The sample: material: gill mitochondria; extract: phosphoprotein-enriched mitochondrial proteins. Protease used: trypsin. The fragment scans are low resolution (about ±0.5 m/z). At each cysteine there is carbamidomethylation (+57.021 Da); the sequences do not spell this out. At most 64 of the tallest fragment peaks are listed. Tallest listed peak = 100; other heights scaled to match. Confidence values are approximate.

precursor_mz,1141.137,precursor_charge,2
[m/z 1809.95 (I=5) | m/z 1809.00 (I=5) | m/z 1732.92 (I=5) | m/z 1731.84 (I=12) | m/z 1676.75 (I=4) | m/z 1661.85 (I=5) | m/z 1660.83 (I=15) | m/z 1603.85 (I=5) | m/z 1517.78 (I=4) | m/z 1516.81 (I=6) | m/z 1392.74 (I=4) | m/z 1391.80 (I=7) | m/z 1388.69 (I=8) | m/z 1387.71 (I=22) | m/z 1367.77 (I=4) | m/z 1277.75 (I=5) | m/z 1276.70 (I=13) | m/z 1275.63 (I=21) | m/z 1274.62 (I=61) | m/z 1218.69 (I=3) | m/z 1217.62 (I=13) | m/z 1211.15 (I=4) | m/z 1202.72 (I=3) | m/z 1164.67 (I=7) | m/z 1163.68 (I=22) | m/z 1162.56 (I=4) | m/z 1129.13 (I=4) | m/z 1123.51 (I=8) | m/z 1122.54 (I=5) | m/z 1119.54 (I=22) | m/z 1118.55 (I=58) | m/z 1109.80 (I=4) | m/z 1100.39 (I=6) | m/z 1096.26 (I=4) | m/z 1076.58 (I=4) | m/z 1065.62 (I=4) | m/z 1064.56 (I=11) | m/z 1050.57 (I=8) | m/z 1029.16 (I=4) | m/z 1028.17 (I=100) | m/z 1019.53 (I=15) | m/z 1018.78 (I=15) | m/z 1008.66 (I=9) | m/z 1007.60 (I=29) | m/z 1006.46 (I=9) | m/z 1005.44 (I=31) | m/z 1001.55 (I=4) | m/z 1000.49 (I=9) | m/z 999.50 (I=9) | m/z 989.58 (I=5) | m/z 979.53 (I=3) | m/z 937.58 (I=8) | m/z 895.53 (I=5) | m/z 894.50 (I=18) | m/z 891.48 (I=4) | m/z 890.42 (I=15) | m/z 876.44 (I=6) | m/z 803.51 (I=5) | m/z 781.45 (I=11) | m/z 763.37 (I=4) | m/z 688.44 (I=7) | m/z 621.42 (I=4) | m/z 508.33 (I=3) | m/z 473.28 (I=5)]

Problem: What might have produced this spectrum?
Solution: LIPLIAGSEIGVLDSDSQNIVK (prob. 99%)

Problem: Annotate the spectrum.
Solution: 473.28 (y4) | 688.44 (y6) | 803.51 (y7) | 890.42 (y8) | 1005.44 (y9) | 1118.55 (y10) | 1217.62 (y11) | 1274.62 (y12) | 1387.71 (y13) | 1516.81 (y14) | 1603.85 (y15) | 1660.83 (y16) | 1731.84 (y17) | 1028.17 (y20++) | 621.42 (b6) | 894.50 (b9) | 1007.60 (b10) | 1064.56 (b11) | 1163.68 (b12) | 1391.80 (b14) | 1809.00 (b18) | 876.44 (b9-H2O) | 989.58 (b10-H2O) | 891.48 (y8 iso1) | 895.53 (b9 iso1) | 1006.46 (y9 iso1) | 1008.66 (b10 iso1) | 1065.62 (b11 iso1) | 1119.54 (y10 iso1) | 1164.67 (b12 iso1) | 1218.69 (y11 iso1) | 1275.63 (y12 iso1) | 1388.69 (y13 iso1) | 1392.74 (b14 iso1) | 1517.78 (y14 iso1) | 1661.85 (y16 iso1) | 1732.92 (y17 iso1) | 1809.95 (b18 iso1)

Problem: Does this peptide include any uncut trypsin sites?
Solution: Count: 0.

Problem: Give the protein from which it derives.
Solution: Integrin beta (A0A8W8M579), residues 88 to 109; number of other genes with the same peptide: 2.